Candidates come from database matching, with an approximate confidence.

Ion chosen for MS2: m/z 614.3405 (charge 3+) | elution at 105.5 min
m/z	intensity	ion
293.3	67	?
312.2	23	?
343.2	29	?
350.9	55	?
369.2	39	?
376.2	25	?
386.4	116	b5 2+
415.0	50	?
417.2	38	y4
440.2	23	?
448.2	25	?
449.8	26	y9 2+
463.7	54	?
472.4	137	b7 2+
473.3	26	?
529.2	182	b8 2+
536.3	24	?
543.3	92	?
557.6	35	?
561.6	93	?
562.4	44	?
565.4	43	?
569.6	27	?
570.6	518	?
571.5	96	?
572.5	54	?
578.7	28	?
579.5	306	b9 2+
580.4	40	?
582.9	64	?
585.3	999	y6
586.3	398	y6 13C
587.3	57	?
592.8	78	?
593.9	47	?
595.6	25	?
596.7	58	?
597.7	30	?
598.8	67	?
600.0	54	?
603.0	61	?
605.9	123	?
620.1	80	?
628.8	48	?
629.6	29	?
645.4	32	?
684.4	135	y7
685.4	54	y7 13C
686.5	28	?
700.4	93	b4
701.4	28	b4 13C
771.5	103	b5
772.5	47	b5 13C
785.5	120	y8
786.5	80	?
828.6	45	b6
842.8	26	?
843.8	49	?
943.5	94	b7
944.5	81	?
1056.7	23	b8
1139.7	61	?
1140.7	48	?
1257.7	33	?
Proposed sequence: (+229.16)-LTQQAGDLTVPAGGQR (firm, 99%)
Modified residues: a TMT 6/10/11-plex tag on the N-terminus | Elemental formula: C75[13C]4H134N23[15N]O26 | Monoisotopic mass: 1840.0006 Da | Error: -0.5 ppm | Organism: Mus musculus | Measured neutral mass: 1840.000 Da | Residues the ladder does not order: L1-Q4, P11-A12, G13-R16

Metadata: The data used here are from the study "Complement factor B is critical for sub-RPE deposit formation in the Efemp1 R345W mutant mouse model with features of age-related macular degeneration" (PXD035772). The sample was taken from Mus musculus. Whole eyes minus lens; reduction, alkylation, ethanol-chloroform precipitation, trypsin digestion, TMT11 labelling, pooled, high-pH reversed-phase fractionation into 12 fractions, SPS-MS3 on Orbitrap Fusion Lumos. The proteins underwent trypsin digestion. For these measurements the instrument was Orbitrap Fusion Lumos and fragmentation was done by CID. Low-resolution MS/MS; allow 0.5 m/z on fragment masses.